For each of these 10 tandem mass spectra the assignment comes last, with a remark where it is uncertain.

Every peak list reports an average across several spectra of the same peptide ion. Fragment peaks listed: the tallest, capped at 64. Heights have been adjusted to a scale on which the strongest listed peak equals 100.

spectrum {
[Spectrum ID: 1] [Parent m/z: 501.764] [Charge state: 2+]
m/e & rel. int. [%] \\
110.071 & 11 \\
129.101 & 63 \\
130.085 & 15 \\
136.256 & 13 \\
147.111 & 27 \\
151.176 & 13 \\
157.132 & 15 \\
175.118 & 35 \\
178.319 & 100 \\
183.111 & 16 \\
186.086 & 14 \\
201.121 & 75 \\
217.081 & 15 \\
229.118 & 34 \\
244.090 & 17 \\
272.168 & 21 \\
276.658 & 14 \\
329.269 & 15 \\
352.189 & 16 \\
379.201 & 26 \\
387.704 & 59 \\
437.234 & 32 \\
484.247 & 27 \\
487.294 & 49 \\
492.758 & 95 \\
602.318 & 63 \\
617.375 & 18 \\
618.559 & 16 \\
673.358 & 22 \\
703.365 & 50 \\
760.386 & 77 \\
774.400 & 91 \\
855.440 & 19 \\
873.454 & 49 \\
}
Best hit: EVATDSKPR
Match probability: 0.99
Runners-up: none close
PTMs: none
Source protein: Probable protease SohB (sohB, P0AG14)
Taxon: Escherichia coli
Residues the ladder does not order: S6-K7
Explained peaks: y1 175.118 | a2 201.121 | internal TD 217.081 | b2 229.118 | y2 272.168 | y6 2+ 352.189 | y7 2+ 387.704 | y8 2+ 437.234 | y4 487.294 | p-H2O 2+ 492.758 | y5 602.318 | y6 703.365 | y7 774.400 | y8 873.454

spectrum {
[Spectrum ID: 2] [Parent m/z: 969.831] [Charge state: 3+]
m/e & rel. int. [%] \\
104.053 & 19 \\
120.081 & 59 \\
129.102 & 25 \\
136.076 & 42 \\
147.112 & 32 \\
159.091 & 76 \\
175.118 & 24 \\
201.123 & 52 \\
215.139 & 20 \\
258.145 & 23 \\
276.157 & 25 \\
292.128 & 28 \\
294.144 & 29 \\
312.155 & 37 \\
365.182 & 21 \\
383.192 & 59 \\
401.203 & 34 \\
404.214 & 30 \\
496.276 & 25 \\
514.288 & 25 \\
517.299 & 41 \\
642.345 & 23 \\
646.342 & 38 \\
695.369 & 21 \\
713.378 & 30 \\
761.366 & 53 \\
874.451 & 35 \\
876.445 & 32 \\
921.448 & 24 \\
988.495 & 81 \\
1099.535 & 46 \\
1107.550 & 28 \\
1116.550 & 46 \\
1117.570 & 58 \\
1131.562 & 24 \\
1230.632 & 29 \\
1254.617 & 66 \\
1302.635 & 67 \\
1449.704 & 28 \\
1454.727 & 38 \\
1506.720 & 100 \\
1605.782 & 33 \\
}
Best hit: EVTALGAAYLAGLAVGFWQN(deam)LDELQEK
Match probability: 0.90
Runners-up: EVTALGAAYLAGLAVGFWQ(deam)NLDELQEK (confidence 0.10)
PTMs: deamidation on N20
Source protein: Glycerol kinase (glpK, P0A6F3)
Taxon: Escherichia coli
Residues the ladder does not order: E1-A4, G6-A7, L10-N20
Explained peaks for the first candidate: immonium F 120.081 | y1-H2O 129.102 | immonium Y 136.076 | y1 147.112 | immonium W 159.091 | a2 201.123 | y2-H2O 258.145 | y2 276.157 | b3-H2O 312.155 | b4-H2O 383.192 | b4 401.203 | y3 404.214 | b5-H2O 496.276 | b5 514.288 | y4 517.299 | b7 642.345 | y5 646.342 | b8-H2O 695.369 | b8 713.378 | y6 761.366 | y7 874.451 | b9 876.445

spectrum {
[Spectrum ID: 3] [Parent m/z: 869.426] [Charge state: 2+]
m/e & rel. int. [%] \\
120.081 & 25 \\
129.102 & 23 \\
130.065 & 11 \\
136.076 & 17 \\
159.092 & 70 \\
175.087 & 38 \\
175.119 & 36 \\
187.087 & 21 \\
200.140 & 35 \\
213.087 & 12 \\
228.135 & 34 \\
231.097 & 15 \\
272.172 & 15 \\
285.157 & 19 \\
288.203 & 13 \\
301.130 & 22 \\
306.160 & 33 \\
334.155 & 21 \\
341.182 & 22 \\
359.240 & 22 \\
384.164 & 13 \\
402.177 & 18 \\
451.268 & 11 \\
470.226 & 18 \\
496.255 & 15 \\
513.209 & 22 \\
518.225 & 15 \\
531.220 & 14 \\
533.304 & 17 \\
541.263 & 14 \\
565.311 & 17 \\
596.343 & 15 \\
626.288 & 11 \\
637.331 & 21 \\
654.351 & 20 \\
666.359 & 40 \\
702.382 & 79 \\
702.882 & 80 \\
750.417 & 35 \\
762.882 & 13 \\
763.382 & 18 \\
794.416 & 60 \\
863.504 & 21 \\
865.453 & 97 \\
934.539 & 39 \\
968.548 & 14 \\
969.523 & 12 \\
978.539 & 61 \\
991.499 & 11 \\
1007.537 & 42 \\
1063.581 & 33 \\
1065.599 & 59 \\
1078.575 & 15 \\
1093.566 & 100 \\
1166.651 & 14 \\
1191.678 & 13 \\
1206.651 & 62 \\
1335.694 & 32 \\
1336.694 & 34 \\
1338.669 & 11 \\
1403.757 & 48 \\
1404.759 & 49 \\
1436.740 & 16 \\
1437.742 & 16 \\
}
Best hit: GGWTELDLAQ(deam)TNYLR
Match probability: 0.60
Runners-up: GGWTELDLAQTN(deam)YLR (confidence 0.40)
Source protein: Ribosomal large subunit pseudouridine synthase B (rluB, P37765)
Taxon: Escherichia coli
Explained peaks for the first candidate: immonium Y 136.076 | immonium W 159.092 | y1 175.119 | y2 288.203 | b3 301.130 | b4-H2O 384.164 | b4 402.177 | y3 451.268 | b5-H2O 513.209 | b5 531.220 | y4 565.311 | b6-H2O 626.288 | y5 666.359 | y12 1437.742

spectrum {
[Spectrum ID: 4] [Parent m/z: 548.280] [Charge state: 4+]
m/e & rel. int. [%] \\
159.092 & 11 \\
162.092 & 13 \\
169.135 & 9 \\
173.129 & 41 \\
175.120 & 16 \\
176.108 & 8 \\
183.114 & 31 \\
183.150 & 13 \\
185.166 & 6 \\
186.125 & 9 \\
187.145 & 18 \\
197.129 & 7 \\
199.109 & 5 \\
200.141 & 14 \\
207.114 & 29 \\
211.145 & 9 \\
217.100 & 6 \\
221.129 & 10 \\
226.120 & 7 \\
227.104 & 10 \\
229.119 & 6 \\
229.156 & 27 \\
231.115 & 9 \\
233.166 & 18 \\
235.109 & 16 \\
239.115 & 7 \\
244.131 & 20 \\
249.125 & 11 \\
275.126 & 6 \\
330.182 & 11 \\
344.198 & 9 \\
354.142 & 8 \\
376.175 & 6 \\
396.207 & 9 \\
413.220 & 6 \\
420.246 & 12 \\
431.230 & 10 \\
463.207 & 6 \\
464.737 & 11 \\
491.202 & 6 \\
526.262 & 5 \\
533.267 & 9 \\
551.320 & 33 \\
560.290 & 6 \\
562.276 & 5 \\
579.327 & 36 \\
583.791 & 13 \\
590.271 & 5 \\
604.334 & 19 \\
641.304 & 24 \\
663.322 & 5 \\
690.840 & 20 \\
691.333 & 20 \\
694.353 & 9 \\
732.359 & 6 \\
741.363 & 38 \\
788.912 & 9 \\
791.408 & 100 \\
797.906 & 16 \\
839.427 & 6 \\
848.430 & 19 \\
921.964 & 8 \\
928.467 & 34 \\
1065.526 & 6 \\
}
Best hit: FSLFTLTVDTHHPDGFISR
Match probability: 0.99
Runners-up: none close
PTMs: none
Source protein: Phosphoglycerol transferase I (mdoB, P39401)
Taxon: Escherichia coli
Residues the ladder does not order: F1-S2, G15-S18
Explained peaks: y1 175.120 | a2 207.114 | b2-H2O 217.100 | internal FT-CO 221.129 | internal FT-H2O 231.115 | b2 235.109 | internal TH 239.115 | internal FT 249.125 | internal HH 275.126 | b3-H2O 330.182 | internal DTH 354.142 | internal THH 376.175 | y7 2+ 396.207 | y8 2+ 464.737 | internal DTHH 491.202 | y9 2+ 533.267 | y5 579.327 | y10 2+ 583.791 | y11 2+ 641.304 | y12 2+ 690.840 | y12 2+ M+1 691.333 | y6 694.353 | y13-H2O 2+ 732.359 | y13 2+ 741.363 | y7 791.408 | y14 2+ 797.906 | y15-H2O 2+ 839.427 | y15 2+ 848.430 | y16 2+ 921.964 | y8 928.467 | y9 1065.526

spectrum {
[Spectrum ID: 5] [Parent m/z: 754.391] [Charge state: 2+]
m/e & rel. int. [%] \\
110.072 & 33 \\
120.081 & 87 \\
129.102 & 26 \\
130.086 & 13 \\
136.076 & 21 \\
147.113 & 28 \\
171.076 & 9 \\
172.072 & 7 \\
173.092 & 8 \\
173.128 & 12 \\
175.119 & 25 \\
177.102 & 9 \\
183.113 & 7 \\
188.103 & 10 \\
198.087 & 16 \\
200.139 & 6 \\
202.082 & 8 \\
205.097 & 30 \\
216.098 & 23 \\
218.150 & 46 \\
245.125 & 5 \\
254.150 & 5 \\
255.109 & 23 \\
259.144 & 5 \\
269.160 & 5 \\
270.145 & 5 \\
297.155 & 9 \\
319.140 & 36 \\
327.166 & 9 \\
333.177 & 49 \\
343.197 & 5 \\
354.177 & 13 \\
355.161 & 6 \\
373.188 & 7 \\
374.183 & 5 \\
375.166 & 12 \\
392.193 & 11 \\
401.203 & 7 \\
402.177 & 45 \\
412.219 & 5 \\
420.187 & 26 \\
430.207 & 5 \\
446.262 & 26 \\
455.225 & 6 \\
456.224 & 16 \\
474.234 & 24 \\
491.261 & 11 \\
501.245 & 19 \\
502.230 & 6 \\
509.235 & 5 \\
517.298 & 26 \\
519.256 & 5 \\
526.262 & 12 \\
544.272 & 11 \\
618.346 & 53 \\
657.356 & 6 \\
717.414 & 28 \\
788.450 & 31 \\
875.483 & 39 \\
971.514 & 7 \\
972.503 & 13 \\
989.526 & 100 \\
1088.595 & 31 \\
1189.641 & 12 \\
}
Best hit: FGNTVNSAVTAIDAK
Match probability: 0.99
Runners-up: none close
PTMs: none
Source protein: Uncharacterized protein YncE (yncE, P76116)
Taxon: Escherichia coli
Residues the ladder does not order: F1-G2
Explained peaks: immonium F 120.081 | y1-H2O 129.102 | y1-NH3 130.086 | y1 147.113 | internal GN 172.072 | internal TA 173.092 | a2 177.102 | internal NT-CO 188.103 | internal NT-H2O 198.087 | y2-H2O 200.139 | internal NS 202.082 | b2 205.097 | internal NT 216.098 | y2 218.150 | b3 319.140 | y3 333.177 | internal AVTA 343.197 | a4 392.193 | internal TAID 401.203 | b4-H2O 402.177 | b4 420.187 | y4 446.262 | a5 491.261 | b5-H2O 501.245 | b5-NH3 502.230 | y5 517.298 | b5 519.256 | y6 618.346 | y7 717.414 | y8 788.450 | y9 875.483 | y10-H2O 971.514 | y10-NH3 972.503 | y10 989.526 | y11 1088.595 | y12 1189.641

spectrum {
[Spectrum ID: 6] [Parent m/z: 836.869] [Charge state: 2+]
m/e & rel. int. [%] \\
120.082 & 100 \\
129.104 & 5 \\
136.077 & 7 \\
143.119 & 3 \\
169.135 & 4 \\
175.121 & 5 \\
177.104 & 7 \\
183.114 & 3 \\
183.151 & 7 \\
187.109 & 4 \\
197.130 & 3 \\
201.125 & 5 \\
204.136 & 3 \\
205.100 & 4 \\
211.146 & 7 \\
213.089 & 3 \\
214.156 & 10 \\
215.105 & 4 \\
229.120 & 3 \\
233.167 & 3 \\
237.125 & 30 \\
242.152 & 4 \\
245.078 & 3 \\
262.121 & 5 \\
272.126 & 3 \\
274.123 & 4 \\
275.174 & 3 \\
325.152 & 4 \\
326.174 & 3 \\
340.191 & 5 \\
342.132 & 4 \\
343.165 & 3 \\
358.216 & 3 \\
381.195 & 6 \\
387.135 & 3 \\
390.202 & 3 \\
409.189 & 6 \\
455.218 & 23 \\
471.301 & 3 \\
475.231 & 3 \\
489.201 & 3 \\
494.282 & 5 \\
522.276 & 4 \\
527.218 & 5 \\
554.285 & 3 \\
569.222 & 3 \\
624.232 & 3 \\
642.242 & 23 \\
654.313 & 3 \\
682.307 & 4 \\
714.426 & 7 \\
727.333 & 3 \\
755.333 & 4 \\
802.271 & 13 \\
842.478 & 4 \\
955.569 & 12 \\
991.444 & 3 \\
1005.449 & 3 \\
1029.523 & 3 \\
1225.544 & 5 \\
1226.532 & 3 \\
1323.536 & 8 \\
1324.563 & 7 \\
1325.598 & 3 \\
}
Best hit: GFGFIC(cam)PEGGGEDIFA
Match probability: 0.90
Runners-up: none close
PTMs: carbamidomethylation on C6
Source protein: Cold shock-like protein CspD (cspD, P0A968)
Taxon: Escherichia coli
Residues the ladder does not order: G1-F2, P7-D13, F15-A16
Explained peaks: immonium F 120.082 | a2 177.104 | b2 205.100 | y2 237.125 | b3 262.121 | a4 381.195 | internal C(cam)PE 387.135 | b4 409.189 | a5 494.282 | b5 522.276 | internal PEGGGE 527.218 | a6 654.313 | b6 682.307 | y10 991.444 | b13 1323.536

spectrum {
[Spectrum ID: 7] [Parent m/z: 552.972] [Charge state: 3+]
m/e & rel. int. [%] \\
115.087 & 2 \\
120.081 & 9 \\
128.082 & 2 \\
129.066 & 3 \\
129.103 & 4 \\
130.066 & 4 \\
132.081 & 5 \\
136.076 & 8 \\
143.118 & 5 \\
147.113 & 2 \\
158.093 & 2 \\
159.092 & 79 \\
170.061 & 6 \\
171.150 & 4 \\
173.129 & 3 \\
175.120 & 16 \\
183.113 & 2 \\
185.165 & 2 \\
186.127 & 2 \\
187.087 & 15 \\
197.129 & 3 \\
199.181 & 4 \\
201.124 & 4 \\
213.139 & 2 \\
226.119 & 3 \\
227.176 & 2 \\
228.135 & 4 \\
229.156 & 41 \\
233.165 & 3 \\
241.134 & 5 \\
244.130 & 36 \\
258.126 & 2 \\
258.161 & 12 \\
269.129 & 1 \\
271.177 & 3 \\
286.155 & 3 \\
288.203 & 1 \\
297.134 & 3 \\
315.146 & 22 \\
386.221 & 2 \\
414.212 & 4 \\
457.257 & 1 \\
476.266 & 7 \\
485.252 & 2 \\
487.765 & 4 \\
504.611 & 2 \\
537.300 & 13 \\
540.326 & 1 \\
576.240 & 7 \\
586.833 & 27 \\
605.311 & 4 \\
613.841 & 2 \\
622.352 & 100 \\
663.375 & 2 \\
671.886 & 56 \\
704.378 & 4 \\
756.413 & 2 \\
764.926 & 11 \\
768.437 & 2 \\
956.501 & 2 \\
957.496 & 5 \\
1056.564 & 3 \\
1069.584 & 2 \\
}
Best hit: GAWVAVVNRVEGMLR
Match probability: 0.99
Runners-up: none close
PTMs: none
Source protein: Outer membrane protein assembly factor BamD (bamD, P0AC02)
Taxon: Escherichia coli
Residues the ladder does not order: G1-A2, N8-R9, G12-M13
Explained peaks: b2 129.066 | y1-NH3 158.093 | immonium W 159.092 | y1 175.120 | internal AW 258.126 | internal WV-CO 258.161 | y2-NH3 271.177 | internal WV 286.155 | y2 288.203 | b3-H2O 297.134 | b3 315.146 | a4 386.221 | b4 414.212 | a5 457.257 | y4 476.266 | b5 485.252 | y8 2+ 487.765 | y9 2+ 537.300 | y10 2+ 586.833 | y5 605.311 | y11-NH3 2+ 613.841 | y11 2+ 622.352 | y12-NH3 2+ 663.375 | y12 2+ 671.886 | y6 704.378 | y13-NH3 2+ 756.413 | y13 2+ 764.926 | y8-NH3 957.496 | y9-NH3 1056.564

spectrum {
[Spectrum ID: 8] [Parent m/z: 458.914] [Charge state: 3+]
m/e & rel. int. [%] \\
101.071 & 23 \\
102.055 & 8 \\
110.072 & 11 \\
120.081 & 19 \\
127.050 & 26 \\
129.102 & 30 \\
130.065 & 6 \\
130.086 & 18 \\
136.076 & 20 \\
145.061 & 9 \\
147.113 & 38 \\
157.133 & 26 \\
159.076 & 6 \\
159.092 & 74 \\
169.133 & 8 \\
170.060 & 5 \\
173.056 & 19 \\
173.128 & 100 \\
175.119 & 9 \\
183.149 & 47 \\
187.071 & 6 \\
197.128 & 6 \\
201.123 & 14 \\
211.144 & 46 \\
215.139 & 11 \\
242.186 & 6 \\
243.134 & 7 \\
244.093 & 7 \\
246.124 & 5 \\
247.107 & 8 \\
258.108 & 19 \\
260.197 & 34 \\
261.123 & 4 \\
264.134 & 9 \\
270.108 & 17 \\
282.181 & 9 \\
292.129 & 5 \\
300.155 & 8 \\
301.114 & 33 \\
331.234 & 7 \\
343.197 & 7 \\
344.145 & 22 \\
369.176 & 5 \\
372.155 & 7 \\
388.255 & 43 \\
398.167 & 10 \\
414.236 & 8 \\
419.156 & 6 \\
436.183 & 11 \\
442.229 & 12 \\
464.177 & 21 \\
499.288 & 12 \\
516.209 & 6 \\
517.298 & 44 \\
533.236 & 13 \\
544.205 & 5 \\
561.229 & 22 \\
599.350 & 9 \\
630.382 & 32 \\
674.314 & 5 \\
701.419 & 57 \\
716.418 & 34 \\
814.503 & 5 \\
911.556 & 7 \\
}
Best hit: GDQYPIALEGALK
Match probability: 0.99
Runners-up: none close
PTMs: none
Source protein: Glutamine--fructose-6-phosphate aminotransferase [isomerizing] (glmS, P17169)
Taxon: Escherichia coli
Residues the ladder does not order: G1-D2
Explained peaks: immonium Q 101.071 | immonium E 102.055 | y1-H2O 129.102 | y1-NH3 130.086 | immonium Y 136.076 | a2 145.061 | y1 147.113 | b2 173.056 | y2-H2O 242.186 | internal EGA 258.108 | y2 260.197 | internal PIA 282.181 | internal LEG 300.155 | b3 301.114 | y3 331.234 | y4 388.255 | a4 436.183 | b4 464.177 | y5-H2O 499.288 | y5 517.298 | a5 533.236 | b5-NH3 544.205 | b5 561.229 | y6 630.382 | b6 674.314 | y7 701.419 | y8 814.503 | y9 911.556

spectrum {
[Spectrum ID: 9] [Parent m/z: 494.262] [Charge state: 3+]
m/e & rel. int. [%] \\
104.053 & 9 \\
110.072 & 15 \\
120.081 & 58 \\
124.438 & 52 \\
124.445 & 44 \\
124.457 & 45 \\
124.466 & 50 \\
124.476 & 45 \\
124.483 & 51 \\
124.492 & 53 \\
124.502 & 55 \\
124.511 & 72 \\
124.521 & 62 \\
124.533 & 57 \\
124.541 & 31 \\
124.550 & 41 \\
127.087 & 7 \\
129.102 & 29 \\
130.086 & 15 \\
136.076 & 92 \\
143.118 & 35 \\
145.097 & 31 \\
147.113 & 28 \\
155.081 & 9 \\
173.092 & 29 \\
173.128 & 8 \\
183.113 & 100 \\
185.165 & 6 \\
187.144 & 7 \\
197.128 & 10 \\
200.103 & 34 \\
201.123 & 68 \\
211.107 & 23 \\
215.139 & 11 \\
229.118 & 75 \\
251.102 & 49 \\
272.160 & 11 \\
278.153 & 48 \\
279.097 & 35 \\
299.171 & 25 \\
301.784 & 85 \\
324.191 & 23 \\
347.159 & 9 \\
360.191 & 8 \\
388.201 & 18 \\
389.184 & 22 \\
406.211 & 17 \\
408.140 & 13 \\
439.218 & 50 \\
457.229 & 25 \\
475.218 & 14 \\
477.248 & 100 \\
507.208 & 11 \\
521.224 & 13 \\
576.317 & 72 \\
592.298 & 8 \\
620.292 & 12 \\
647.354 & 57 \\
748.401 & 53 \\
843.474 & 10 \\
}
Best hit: EVIDYLTAVAQMK
Match probability: 0.99
Runners-up: none close
PTMs: none
Source protein: Protein UshA (ushA, P07024)
Taxon: Escherichia coli
Residues the ladder does not order: E1-V2, I3-D4
Explained peaks: immonium M 104.053 | y1-H2O 129.102 | y1-NH3 130.086 | immonium Y 136.076 | y1 147.113 | a2 201.123 | b2-H2O 211.107 | b2 229.118 | internal TAV 272.160 | y2 278.153 | internal VAQ 299.171 | y3-H2O 388.201 | y3-NH3 389.184 | y3 406.211 | b4-H2O 439.218 | b4 457.229 | y4 477.248 | y5 576.317 | a5 592.298 | b5 620.292 | y6 647.354 | y7 748.401 | y8-H2O 843.474

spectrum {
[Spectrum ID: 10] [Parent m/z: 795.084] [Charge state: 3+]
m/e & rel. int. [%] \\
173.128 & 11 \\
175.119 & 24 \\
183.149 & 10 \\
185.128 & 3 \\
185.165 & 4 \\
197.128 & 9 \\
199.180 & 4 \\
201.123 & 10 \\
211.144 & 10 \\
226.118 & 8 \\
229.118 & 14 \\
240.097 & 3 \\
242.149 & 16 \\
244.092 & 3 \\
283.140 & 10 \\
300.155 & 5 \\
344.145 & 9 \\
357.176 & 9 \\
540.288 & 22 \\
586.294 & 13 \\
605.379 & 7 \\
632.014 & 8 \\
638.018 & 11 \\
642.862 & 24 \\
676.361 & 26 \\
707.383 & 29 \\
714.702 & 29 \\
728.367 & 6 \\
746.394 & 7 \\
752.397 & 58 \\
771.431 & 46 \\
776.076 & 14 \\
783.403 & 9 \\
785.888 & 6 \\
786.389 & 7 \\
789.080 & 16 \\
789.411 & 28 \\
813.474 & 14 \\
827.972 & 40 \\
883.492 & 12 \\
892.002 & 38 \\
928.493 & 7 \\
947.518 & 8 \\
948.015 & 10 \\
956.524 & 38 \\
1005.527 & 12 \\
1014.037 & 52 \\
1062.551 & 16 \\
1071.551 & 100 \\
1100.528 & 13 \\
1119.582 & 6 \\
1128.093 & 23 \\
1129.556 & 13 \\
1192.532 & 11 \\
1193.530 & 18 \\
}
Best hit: GALDDEQLKESIRDAHFIGLR
Match probability: 0.99
Runners-up: none close
PTMs: none
Source protein: D-3-phosphoglycerate dehydrogenase (serA, P0A9T0)
Taxon: Escherichia coli
Residues the ladder does not order: S11-R13, A15-H16, F17-L20
Explained peaks: internal SI-CO 173.128 | y1 175.119 | internal AL 185.128 | internal SI 201.123 | internal LD 229.118 | b3 242.149 | internal ALD 300.155 | internal LDD 344.145 | b4 357.176 | y5 605.379 | y11 2+ 642.862 | y12 2+ 707.383 | y18 3+ 714.702 | y19 3+ 752.397 | y13 2+ 771.431 | y20 3+ 776.076 | b14 2+ 785.888 | b14 2+ M+1 786.389 | p-H2O 3+ 789.080 | p-NH3 3+ 789.411 | y7 813.474 | y14 2+ 827.972 | y15-NH3 2+ 883.492 | y15 2+ 892.002 | y8 928.493 | y16-H2O 2+ 947.518 | y16-NH3 2+ 948.015 | y16 2+ 956.524 | y17-NH3 2+ 1005.527 | y17 2+ 1014.037 | y18-H2O 2+ 1062.551 | y18 2+ 1071.551 | y19-NH3 2+ 1119.582 | y19 2+ 1128.093

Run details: In terms of species, the sample is from Escherichia coli. Fragmentation = HCD.